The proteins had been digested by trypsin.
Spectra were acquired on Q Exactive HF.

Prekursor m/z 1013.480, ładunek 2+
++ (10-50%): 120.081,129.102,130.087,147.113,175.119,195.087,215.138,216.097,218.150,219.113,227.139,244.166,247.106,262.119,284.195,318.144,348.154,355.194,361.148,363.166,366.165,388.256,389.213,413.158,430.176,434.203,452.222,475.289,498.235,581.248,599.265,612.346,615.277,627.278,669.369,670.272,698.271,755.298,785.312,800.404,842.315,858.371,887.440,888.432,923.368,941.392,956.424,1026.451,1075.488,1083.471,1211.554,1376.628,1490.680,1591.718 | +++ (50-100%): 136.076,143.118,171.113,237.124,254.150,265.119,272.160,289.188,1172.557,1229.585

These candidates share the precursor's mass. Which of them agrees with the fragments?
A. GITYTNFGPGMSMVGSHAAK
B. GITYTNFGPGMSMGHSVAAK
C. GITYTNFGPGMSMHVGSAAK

B fits best. Match counts for b and y ions: 14 for A, 17 for B and 14 for C.

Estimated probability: 99%
Peak identities: 147.113 y1 | 218.150 y2 | 289.188 y3 | 388.256 y4 | 475.289 y5 | 612.346 y6 | 669.369 y7 | 800.404 y8 | 887.440 y9 | 1075.488 y11 | 1172.557 y12 | 1229.585 y13 | 1376.628 y14 | 1490.680 y15 | 1591.718 y16 | 171.113 b2 | 272.160 b3 | 129.102 y1-H2O | 130.087 y1-NH3 | 1211.554 y13-H2O | 254.150 b3-H2O | 143.118 a2 | 244.166 a3 | 195.087 internal-GH | 215.138 internal-IT | 216.097 internal-TN | 237.124 internal-TY-CO | 247.106 internal-TY-H2O | 262.119 internal-NF | 265.119 internal-TY | 348.154 internal-TYT-H2O | 363.166 internal-TNF | 366.165 internal-TYT | 413.158 internal-SMGH | 120.081 imm(F) | 136.076 imm(Y)